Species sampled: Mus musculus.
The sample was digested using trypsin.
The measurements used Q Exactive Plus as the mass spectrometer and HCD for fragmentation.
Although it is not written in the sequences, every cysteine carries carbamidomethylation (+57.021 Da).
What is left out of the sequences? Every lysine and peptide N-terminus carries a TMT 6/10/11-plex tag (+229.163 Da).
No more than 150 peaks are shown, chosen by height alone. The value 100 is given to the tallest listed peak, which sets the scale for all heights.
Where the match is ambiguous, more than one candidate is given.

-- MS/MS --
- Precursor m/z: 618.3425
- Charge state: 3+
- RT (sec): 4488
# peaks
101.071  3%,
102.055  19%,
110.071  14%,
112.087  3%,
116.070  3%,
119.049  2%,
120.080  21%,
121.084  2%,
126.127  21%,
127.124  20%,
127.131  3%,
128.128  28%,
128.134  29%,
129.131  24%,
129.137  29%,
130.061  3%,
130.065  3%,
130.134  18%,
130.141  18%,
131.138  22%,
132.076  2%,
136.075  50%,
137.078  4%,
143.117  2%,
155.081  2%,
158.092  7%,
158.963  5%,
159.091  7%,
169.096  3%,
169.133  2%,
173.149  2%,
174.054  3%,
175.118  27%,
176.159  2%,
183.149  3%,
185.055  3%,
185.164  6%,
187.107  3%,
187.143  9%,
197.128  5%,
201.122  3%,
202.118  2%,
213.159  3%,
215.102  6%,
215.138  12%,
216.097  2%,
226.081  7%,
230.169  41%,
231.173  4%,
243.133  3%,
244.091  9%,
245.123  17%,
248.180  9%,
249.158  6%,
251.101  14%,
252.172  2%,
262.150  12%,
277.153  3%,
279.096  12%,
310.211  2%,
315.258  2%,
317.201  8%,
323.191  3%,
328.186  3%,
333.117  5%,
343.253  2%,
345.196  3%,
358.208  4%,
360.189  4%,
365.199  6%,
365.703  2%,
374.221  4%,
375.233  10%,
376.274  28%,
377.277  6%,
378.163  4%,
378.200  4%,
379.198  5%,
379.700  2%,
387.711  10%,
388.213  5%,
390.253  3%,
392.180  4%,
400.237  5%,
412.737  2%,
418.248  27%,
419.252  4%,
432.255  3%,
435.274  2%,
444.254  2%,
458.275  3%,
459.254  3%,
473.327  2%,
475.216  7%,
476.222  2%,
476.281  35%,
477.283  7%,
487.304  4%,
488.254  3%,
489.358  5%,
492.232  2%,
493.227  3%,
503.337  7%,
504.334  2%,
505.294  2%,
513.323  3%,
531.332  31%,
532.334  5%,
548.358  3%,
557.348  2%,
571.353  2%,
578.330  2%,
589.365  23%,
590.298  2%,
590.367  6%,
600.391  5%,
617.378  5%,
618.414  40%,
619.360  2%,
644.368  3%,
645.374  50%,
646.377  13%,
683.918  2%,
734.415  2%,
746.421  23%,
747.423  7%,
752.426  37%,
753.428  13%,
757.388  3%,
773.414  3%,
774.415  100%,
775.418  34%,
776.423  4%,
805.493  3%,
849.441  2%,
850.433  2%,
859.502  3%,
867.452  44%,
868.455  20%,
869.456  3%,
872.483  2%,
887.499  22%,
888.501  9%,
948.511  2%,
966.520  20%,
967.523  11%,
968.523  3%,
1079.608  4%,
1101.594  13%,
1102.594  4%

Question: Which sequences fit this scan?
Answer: STLNELVDYITISR
Match probability: 99%

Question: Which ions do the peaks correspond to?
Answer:
102.055: immonium E
112.087: immonium R-NH3
126.127: reporter
127.124: reporter
127.131: reporter
128.128: reporter
128.134: reporter
129.131: reporter
129.137: reporter
130.134: reporter
130.141: reporter
131.138: reporter
136.075: immonium Y
137.078: immonium Y+i
158.092: y1-NH3
175.118: y1
185.164: internal-LV-CO
187.107: internal-VD-CO
187.143: internal-TL-CO
197.128: internal-TL-H2O
201.122: internal-IS
213.159: internal-LV
215.102: internal-VD
215.138: internal-TL
216.097: internal-NE-CO
226.081: internal-NE-H2O
230.169: whole tag
231.173: whole tag+i
243.133: internal-EL
244.091: internal-NE
245.123: y2-NH3
249.158: internal-YI-CO
251.101: internal-DY-CO
262.150: y2
277.153: internal-YI
279.096: internal-DY
317.201: b1
328.186: internal-LVD
358.208: y3-NH3
360.189: internal-YIT-H2O
375.233: y3
378.163: internal-VDY
378.200: internal-YIT
390.253: a2
392.180: internal-DYI
400.237: b2-H2O
418.248: b2
419.252: b2+i
459.254: y4-NH3
476.281: y4
477.283: y4+i
493.227: internal-DYIT
503.337: a3
513.323: b3-H2O
531.332: b3
532.334: b3+i
571.353: y5-H2O
589.365: y5
590.367: y5+i
617.378: a4
645.374: b4
646.377: b4+i
734.415: y6-H2O
746.421: a5
747.423: a5+i
752.426: y6
753.428: y6+i
757.388: b5-NH3
774.415: b5
775.418: b5+i
776.423: b5+2i
849.441: y7-H2O
850.433: y7-NH3
859.502: a6
867.452: y7
868.455: y7+i
869.456: y7+2i
887.499: b6
888.501: b6+i
948.511: y8-H2O
966.520: y8
967.523: y8+i
968.523: y8+2i
1079.608: y9
1101.594: b8
1102.594: b8+i

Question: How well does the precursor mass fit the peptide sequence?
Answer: With a calculated m/z of 618.3454, the error comes to -4.8 ppm.

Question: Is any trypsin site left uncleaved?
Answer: Missed cleavages: none.

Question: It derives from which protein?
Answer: Serine/threonine-protein phosphatase 2A 56 kDa regulatory subunit epsilon isoform (Ppp2r5e, Q61151), residues 91 to 104.